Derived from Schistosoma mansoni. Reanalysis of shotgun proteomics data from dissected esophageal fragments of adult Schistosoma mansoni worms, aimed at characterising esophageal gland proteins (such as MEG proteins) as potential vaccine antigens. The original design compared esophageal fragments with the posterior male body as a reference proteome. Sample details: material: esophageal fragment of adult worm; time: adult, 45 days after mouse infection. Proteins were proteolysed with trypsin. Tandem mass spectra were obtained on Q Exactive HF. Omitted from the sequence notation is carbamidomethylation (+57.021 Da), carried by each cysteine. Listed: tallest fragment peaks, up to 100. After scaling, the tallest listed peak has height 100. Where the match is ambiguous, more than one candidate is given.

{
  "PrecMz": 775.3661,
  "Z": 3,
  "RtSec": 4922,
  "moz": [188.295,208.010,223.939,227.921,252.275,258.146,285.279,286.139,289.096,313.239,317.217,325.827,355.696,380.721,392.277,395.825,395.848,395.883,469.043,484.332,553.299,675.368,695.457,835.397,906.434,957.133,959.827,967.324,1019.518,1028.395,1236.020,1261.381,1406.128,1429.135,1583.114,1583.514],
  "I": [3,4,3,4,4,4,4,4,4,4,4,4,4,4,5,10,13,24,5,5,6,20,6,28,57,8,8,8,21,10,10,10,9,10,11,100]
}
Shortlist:
1) DGIESNWENIFLACGATEAVK 90%
Modified residues: only the fixed ones
Chemical formula: C101H154N26O35S
Mass error: -1.1 ppm
Cleavages seen: 6 of 20
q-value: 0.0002
Species: Schistosoma mansoni
Residues whose order the peaks leave open: D1-I3, E4-F11, G15-E18, A19-K21
Ions assigned: a3 = 258.146 | b3 = 286.139 | internal-ACG = 289.096 | y3 = 317.217 | y7 = 675.368 | y8 = 835.397 | y9 = 906.434 | y10 = 1019.518 | b9-NH3 = 1028.395